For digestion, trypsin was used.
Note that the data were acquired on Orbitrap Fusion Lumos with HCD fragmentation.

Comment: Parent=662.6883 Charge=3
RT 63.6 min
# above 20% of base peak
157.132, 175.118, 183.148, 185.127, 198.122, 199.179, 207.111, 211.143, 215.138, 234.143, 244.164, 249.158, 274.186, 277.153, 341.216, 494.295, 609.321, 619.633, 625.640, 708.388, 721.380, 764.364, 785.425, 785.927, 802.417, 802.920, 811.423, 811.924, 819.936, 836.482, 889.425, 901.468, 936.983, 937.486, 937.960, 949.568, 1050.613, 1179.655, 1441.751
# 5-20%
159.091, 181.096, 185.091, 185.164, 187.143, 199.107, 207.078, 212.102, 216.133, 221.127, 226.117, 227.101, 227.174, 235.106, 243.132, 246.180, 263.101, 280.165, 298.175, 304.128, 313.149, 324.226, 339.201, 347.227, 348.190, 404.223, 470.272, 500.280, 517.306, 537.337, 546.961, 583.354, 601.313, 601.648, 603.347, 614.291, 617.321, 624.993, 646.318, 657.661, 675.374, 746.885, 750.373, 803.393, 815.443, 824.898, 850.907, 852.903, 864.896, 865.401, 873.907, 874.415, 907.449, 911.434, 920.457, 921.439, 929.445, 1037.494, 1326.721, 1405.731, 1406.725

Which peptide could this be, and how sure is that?
IAYS(-18.01)KDFETLKVDFLSK 0.90

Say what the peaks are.
234.143 = y2, 347.227 = y3, 494.295 = y4, 609.321 = y5, 708.388 = y6, 836.482 = y7, 949.568 = y8, 1050.613 = y9, 1179.655 = y10, 1326.721 = y11, 1441.751 = y12, 721.380 = y12 2+, 785.425 = y13 2+, 819.936 = y14 2+, 546.961 = y14 3+, 901.468 = y15 2+, 601.313 = y15 3+, 936.983 = y16 2+, 624.993 = y16 3+, 185.127 = b2, 348.190 = b3, 1037.494 = b9, 746.885 = b13 2+, 216.133 = y2-H2O, 157.132 = a2, 304.128 = AYS(-18.01) internal, 313.149 = S(-18.01)KD internal, 601.648 = y15 3+ isotope, 785.927 = y13 2+ isotope, 937.486 = y16 2+ isotope